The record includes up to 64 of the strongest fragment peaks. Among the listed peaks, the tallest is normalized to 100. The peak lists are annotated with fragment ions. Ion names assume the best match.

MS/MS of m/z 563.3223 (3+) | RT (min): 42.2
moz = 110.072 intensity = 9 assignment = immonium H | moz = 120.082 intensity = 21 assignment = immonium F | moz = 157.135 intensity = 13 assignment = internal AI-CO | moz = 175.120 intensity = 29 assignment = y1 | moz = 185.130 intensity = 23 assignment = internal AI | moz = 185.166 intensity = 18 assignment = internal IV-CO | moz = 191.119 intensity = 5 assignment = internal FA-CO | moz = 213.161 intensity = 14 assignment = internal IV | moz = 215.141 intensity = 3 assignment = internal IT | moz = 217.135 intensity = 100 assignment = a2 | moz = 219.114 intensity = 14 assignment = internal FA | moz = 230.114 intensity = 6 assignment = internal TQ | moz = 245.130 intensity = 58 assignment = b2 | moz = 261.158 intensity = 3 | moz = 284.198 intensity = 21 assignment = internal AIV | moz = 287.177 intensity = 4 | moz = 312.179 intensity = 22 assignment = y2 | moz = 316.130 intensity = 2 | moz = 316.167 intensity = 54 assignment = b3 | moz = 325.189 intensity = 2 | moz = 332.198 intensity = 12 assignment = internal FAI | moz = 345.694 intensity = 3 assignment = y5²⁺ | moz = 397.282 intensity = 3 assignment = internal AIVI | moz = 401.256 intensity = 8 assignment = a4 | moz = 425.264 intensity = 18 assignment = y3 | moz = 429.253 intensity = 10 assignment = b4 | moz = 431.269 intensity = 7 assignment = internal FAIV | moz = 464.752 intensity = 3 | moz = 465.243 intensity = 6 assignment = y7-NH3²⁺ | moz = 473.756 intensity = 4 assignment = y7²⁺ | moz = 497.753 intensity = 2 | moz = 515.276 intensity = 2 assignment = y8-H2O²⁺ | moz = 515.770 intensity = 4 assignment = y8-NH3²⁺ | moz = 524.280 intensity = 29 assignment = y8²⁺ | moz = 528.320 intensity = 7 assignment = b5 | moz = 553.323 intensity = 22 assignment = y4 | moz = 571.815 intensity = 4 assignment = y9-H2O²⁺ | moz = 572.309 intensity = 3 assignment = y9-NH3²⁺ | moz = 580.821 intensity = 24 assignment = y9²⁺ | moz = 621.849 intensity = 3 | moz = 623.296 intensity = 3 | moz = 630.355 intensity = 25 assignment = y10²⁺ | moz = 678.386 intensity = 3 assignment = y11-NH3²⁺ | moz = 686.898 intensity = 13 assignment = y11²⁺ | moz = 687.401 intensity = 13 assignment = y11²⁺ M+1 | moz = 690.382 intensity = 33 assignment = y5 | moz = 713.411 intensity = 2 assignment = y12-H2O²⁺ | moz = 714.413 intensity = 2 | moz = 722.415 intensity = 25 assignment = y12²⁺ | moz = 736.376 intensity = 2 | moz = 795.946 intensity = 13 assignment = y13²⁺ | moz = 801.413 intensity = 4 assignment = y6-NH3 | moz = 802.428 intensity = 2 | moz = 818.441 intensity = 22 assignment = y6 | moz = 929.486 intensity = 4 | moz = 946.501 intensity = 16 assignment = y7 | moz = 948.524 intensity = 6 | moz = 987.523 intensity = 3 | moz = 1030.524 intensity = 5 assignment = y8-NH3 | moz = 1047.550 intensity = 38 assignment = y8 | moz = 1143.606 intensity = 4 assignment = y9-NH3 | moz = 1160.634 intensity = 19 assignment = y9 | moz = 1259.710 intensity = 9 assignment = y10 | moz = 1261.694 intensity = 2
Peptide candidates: {"PFAIVITQQHQIHR": "99%"}
Modified residues: none
Monoisotopic mass: 1686.9318 Da
Precursor error: +7.8 ppm
Neutral mass: 1686.945 Da
Residues whose order the peaks leave open: none

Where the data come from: Derived from Homo sapiens. The fragments were produced by HCD.